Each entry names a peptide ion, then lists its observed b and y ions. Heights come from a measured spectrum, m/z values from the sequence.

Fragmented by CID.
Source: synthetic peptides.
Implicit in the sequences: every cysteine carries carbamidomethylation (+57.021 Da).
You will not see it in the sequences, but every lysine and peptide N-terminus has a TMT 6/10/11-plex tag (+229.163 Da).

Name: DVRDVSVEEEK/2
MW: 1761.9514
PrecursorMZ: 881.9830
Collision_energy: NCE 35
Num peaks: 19
345.197 20 b1
376.276 40 y1
505.318 40 y2
600.367 10 b3
634.361 50 y3
660.354 10 y9^2
694.349 10 b10^2
709.888 999 y10^2
715.394 50 b4
763.404 30 y4
814.462 10 b5
862.472 10 y5
949.504 30 y6
1048.572 80 y7
1129.605 30 b8
1163.599 50 y8
1258.648 30 b9
1387.690 20 b10
1418.769 20 y10

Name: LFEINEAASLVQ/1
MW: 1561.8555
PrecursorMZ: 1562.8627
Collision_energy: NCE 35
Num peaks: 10
490.323 20 b2
619.365 150 b3
732.449 180 b4
846.492 180 b5
975.535 390 b6
1046.572 490 b7
1117.609 609 b8
1204.641 390 b9
1317.725 330 b10
1416.794 999 b11

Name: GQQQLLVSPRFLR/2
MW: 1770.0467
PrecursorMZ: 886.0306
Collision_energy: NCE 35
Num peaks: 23
287.192 40 b1
415.250 160 b2
435.271 120 y3
543.309 200 b3
668.899 160 b10^2
671.367 679 b4
678.909 80 y11^2
688.425 160 y5
742.433 240 b11^2
775.457 280 y6
784.451 839 b5
798.975 400 b12^2
874.526 80 y7
897.536 639 b6
987.610 160 y8
996.604 999 b7
1083.636 599 b8
1100.694 80 y9
1228.752 280 y10
1336.790 120 b10
1483.858 80 b11
1484.870 40 y12
1596.942 480 b12

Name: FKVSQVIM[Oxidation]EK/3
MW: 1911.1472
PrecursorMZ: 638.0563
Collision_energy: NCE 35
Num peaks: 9
376.276 100 y1
505.318 100 y2
524.831 500 b5^2
574.366 999 b6^2
630.908 300 b7^2
652.354 100 y3
704.425 100 b8^2
765.438 100 y4
768.465 100 y9^2

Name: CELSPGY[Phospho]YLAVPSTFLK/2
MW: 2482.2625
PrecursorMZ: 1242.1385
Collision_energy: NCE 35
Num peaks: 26
376.276 30 y1
390.201 30 b1
489.360 30 y2
519.243 80 b2
632.328 120 b3
636.428 40 y3
719.360 270 b4
737.476 30 y4
816.412 30 b5
824.508 20 y5
873.434 10 b6
921.561 999 y6
1020.629 150 y7
1091.666 100 y8
1116.463 60 b7
1204.750 60 y9
1279.527 50 b8
1367.814 40 y10
1392.611 70 b9
1463.648 130 b10
1562.716 420 b11
1667.865 60 y12
1746.801 10 b13
1764.917 120 y13
1851.949 30 y14
1965.034 10 y15

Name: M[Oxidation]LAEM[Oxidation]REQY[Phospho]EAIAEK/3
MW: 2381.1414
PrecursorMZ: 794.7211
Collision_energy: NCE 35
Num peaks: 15
376.276 20 y1
505.318 20 y2
561.327 10 b3
576.355 40 y3
689.440 20 y4
690.369 20 b4
747.322 10 b9^2
760.477 10 y5
773.379 999 y10^2
811.843 10 b10^2
846.897 60 y11^2
903.904 30 b12^2
911.418 20 y12^2
939.422 20 b13^2
1003.479 10 y14^2

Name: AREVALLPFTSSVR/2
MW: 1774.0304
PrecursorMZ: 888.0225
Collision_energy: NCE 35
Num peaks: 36
274.187 50 y2
301.207 83 b1
361.219 100 y3
397.214 33 y7^2
448.251 100 y4
457.308 250 b2
491.816 133 b7^2
540.342 133 b8^2
545.816 33 y10^2
549.299 33 y5
586.351 266 b3
613.877 316 b9^2
659.872 100 y12^2
664.400 150 b10^2
685.419 150 b4
696.367 67 y6
707.916 117 b11^2
737.922 416 y13^2
751.432 183 b12^2
756.457 216 b5
793.420 749 y7
800.967 333 b13^2
869.541 383 b6
906.504 183 y8
982.625 999 b7
1019.588 150 y9
1079.677 233 b8
1090.625 266 y10
1189.694 383 y11
1226.746 166 b9
1318.737 450 y12
1327.794 67 b10
1414.826 67 b11
1474.838 67 y13
1501.858 83 b12
1600.926 350 b13

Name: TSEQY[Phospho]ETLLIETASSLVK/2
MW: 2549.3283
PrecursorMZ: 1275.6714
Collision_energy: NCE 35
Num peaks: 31
376.276 270 y1
418.250 50 b2
475.344 120 y2
547.292 130 b3
588.428 210 y3
645.398 20 y10^2
675.460 230 y4
752.463 40 y12^2
762.492 230 y5
816.985 40 y13^2
833.529 270 y6
918.381 170 b5
934.577 490 y7
1002.529 90 y15^2
1047.423 330 b6
1063.620 999 y8
1067.050 170 y16^2
1110.566 380 y17^2
1148.471 490 b7
1176.704 759 y9
1261.555 300 b8
1289.788 579 y10
1374.639 709 b9
1402.872 250 y11
1487.723 639 b10
1503.920 290 y12
1616.766 250 b11
1632.962 130 y13
1717.813 70 b12
1788.851 60 b13
1875.992 100 y14

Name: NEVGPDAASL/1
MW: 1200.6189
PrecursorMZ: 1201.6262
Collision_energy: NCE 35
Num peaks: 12
344.213 30 b1
473.256 270 b2
572.324 320 b3
573.288 20 y6
629.346 170 b4
630.309 20 y7
726.398 10 b5
729.378 20 y8
841.425 999 b6
912.462 300 b7
983.500 440 b8
1070.532 190 b9

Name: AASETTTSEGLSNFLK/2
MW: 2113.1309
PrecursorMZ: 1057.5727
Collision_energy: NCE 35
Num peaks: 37
301.207 110 b1
372.244 318 b2
376.276 955 y1
459.276 384 b3
489.360 538 y2
568.829 11 y8^2
588.319 582 b4
612.345 22 y9^2
636.428 285 y3
662.869 110 y10^2
689.367 362 b5
713.393 22 y11^2
750.471 329 y4
763.917 88 y12^2
790.414 263 b6
828.438 66 y13^2
837.503 812 y5
871.954 99 y14^2
891.462 505 b7
907.473 66 y15^2
950.587 428 y6
978.494 604 b8
1007.609 999 y7
1107.537 516 b9
1136.651 516 y8
1164.558 241 b10
1223.683 527 y9
1277.642 571 b11
1324.731 428 y10
1364.674 99 b12
1425.779 329 y11
1478.717 121 b13
1526.826 373 y12
1625.786 99 b14
1655.869 22 y13
1738.870 132 b15
1742.901 99 y14